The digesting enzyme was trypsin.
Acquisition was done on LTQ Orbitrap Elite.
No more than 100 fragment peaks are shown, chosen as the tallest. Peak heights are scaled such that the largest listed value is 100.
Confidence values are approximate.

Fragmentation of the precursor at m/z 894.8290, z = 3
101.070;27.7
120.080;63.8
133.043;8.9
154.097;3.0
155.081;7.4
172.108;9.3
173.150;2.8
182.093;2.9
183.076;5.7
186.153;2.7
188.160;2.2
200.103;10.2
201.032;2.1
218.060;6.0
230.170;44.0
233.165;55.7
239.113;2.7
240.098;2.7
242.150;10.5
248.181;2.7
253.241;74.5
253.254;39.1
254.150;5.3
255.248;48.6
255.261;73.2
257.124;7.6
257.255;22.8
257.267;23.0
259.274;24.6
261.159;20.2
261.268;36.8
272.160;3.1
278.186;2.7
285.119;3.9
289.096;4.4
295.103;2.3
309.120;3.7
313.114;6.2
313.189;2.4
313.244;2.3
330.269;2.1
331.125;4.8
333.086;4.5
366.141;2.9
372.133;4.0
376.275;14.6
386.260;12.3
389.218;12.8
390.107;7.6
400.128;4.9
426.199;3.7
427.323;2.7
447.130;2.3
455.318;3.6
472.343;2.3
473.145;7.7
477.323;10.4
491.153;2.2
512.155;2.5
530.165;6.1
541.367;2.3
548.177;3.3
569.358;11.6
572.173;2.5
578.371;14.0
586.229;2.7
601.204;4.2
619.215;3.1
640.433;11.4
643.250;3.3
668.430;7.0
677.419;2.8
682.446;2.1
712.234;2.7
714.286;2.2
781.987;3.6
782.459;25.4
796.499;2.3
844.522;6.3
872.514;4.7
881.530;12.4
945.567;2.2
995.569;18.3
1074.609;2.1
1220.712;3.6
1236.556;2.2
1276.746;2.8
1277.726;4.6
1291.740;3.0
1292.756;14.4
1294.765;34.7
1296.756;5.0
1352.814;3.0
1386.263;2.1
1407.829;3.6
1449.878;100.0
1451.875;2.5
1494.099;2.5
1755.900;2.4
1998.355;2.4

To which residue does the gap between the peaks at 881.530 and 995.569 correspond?
Measured gap 114.039 versus residue mass 114.043: a match to asparagine (N).

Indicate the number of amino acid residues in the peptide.
Residues: 21.

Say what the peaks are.
| m/z | ion |
|---|---|
| 376.28 | y1 +K(+229.16) |
| 477.32 | y2 +T |
| 578.37 | y3 +T |
| 782.46 | y5 +GF |
| 881.53 | y6 +V |
| 995.57 | y7 +N |
| 1449.88 | y9 +PK(+229.16) |
| 781.99 | y10++ +I |
| 261.16 | b2 +FL |
| 389.22 | b3 +Q |
| 233.17 | a2 |
| 254.15 | internal-GTI-H2O |
| 257.12 | internal-QAG |
| 272.16 | internal-GTI |
| 289.10 | internal-AGC(+57.02) |
| 313.19 | internal-LQA |
| 331.13 | internal-GDGT |
| 333.09 | internal-C(+57.02)GD |
| 390.11 | internal-GC(+57.02)GD |
| 569.36 | internal-PK(+229.16)N |
| 668.43 | internal-PK(+229.16)NV |
| 682.45 | internal-IPK(+229.16)N |
| 872.51 | internal-PK(+229.16)NVGF |
| 101.07 | immonium Q |
| 120.08 | immonium F |
| 133.04 | immonium C(cam) |
| 230.17 | tag ion |

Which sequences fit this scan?
FLQAGC(+57.02)GDGTIIPK(+229.16)NVGFTTK(+229.16) (99%)

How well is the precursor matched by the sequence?
That is an error of +1.3 ppm, since the calculated m/z is 894.8278.

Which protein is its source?
ZP domain-containing protein (MGAL_10B092355A, A0A8B6GHH0), residues 227 to 247.

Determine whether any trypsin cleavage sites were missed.
1 skipped, after K14.

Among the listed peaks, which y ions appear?
y1, y2, y3, y5, y6, y7, y9 and y10.